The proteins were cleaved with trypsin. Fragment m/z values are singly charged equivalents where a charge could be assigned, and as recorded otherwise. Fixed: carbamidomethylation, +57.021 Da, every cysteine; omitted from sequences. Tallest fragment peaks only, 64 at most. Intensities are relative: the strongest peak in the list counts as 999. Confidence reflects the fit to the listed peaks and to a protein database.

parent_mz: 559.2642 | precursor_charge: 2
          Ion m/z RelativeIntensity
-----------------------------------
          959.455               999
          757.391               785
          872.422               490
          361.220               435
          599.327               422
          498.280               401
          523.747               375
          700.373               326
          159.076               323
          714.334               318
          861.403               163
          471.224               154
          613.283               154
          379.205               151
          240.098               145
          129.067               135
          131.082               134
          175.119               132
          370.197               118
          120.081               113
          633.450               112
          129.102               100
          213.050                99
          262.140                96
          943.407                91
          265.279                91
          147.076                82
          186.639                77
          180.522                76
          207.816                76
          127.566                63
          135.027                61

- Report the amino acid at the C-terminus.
  Arginine, symbol R.

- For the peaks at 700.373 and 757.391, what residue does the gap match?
  They sit 57.018 apart, and that matches glycine (G) (residue mass 57.021).

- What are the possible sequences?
  ASSDGTTHSVR (confidence 99%)

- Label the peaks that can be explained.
  959.46 is y9 | 757.39 is y7 | 872.42 is y8 | 361.22 is y3 | 599.33 is y5 | 498.28 is y4 | 523.75 is y10^2 | 700.37 is y6 | 159.08 is b2 | 471.22 is y9-H2O^2 | 379.21 is y7^2 | 131.08 is a2 | 175.12 is y1 | 370.20 is y7-H2O^2 | 943.41 is b10

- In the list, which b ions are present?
  b2 and b10.

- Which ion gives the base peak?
  The signal at m/z 959.455 corresponds to y9, namely the last 9 residues (SDGTTHSVR), charge 1+.